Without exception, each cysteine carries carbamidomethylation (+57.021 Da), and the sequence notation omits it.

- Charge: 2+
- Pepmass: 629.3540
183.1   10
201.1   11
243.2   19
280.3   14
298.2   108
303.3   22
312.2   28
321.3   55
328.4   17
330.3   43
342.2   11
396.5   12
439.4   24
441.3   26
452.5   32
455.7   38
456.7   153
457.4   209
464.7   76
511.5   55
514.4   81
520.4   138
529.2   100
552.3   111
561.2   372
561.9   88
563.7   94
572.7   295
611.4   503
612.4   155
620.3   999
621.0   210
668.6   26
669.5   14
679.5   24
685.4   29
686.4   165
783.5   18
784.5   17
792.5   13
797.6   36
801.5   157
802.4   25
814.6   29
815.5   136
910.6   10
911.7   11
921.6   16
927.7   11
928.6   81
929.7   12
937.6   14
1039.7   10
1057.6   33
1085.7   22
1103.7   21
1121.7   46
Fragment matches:
321.3: y2 +R(+10.01)K(+8.01)
457.4: y3 +K(+8.01)
815.5: y6 +END
928.6: y7 +L
1057.6: y8 +E
330.3: b3 +ISE
801.5: b7
937.6: b8 +K(+8.01)
1103.7: b9 +R(+10.01)
552.3: b9 2+
303.3: y2-H2O
439.4: y3-H2O
668.6: y5-H2O
797.6: y6-H2O
1039.7: y8-H2O
520.4: y8-H2O 2+
312.2: b3-H2O
1085.7: b9-H2O
686.4: b6 or y5
620.3: parent-H2O 2+
802.4: b7 13C
929.7: y7 13C
Plausible peptides: {"ISELENDK(+8.01)R(+10.01)K(+8.01)": "firm, 99%"}
Molecular formula: C33[13C]18H90N8[15N]8O19; Share of listed intensity explained: 46%; Bonds covered: 6 of 9; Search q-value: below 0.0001; Protein match: ATP-dependent Clp protease ATP-binding subunit ClpL (clpL, Q99R88); Protein positions: 339-348; Observed mass: 1256.693 Da

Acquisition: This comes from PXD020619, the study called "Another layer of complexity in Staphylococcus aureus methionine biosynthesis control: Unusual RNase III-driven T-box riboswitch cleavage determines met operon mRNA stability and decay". The sample material stems from Staphylococcus aureus subsp. aureus str. Newman. Experimental condition: strain: Newman; material: cells; medium: chemically defined medium without methionine; treatment: methionine addition after methionine deprivation; dose: 10 mM methionine. Proteolytic enzyme: trypsin. Fragment m/z values are accurate only to about 0.5.